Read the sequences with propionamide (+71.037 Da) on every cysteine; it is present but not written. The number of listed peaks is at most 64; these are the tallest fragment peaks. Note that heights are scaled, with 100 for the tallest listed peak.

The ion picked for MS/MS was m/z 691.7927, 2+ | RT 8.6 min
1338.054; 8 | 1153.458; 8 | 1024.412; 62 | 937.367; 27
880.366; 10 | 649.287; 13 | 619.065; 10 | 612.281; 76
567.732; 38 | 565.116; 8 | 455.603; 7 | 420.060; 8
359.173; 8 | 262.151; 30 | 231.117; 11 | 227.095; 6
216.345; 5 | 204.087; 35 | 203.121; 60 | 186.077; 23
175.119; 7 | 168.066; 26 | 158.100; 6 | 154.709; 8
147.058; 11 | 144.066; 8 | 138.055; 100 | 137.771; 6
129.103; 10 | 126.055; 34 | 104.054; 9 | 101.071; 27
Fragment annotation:
175.119  y1 +R
262.151  y2 +S
649.287  y6
880.366  y8 +GC
937.367  y9 +G
1024.412  y10 +S
231.117  b2 +MV
359.173  b3 +Q
567.732  y11-H2O++
203.121  a2
101.071  immonium Q
104.054  immonium M
Candidates: {"MVQSGGCSANDSR": 0.99}
PTMs: only the fixed ones | Monoisotopic mass: 1381.5714 Da | Precursor error: -0.4 ppm | Bonds covered: 7 of 12 | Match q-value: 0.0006 | Source protein: Calcium-dependent secretion activator 1 (CADPS, Q9ULU8) | Protein positions: 196-208 | Taxon: Homo sapiens | Precursor neutral mass: 1381.571 Da

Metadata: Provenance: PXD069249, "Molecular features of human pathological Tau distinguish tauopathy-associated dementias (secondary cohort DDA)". The sample is from Homo sapiens. Recorded for this sample: material: brain tissue, Brodmann area 39; extract: sarkosyl-insoluble fraction; clinical group: progressive supranuclear palsy. Protease: trypsin. Peptides were fragmented with HCD and the spectra were recorded on Q Exactive HF.